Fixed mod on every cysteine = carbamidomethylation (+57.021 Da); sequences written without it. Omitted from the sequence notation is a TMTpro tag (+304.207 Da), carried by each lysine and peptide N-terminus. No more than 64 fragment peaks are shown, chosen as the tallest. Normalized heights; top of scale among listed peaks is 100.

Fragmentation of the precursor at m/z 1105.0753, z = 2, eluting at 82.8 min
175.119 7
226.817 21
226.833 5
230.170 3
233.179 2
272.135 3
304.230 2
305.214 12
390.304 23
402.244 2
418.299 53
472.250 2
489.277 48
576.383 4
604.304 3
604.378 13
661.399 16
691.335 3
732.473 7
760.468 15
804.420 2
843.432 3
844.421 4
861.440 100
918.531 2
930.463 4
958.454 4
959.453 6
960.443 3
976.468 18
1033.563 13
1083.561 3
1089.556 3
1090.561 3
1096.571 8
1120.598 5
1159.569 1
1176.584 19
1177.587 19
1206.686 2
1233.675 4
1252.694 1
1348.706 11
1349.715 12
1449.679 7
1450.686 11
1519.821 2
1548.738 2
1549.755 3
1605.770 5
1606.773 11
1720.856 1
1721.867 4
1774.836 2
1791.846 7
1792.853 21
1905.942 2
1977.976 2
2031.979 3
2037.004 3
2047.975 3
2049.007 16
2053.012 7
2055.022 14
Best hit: IWGVTGDSLN[Deamidated]GLSDSLNR
Assignment confidence: high
Alternatives: nothing close
Mods: deamidation on N10; Chemical formula: C89[13C]7H154N24[15N]2O33; Bond coverage: 15 of 17; Observed mass: 2208.136 Da; Order not shown by the fragments: T5-G6, L16-N17
Assignments: y1 (175.119), y2-17 (272.135), cleaved tag (305.214), a1 (390.304), y3 (402.244), b1 (418.299), y4-17 (472.250), y4 (489.277), a2 (576.383), y5 (604.304), b2 (604.378), b3 (661.399), y6 (691.335), a4 (732.473), b4 (760.468), y7 (804.420), y8-18 (843.432), y8-17 (844.421), y8 (861.440), b6 (918.531), y9-18 (958.454), y9 (976.468), b7 (1033.563), y10 (1089.556), y10 iso1 (1090.561), b8 (1120.598), y11 (1176.584), y11 iso1 (1177.587), b9 (1233.675), b10 (1348.706), b10 iso1 (1349.715), y14 (1449.679), y14 iso1 (1450.686), y15 (1548.738), y16 (1605.770), b14 (1720.856), y17-17 (1774.836), y17 (1791.846)

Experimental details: Cleaved with trypsin. What were the spectra measured on? Orbitrap Fusion Lumos.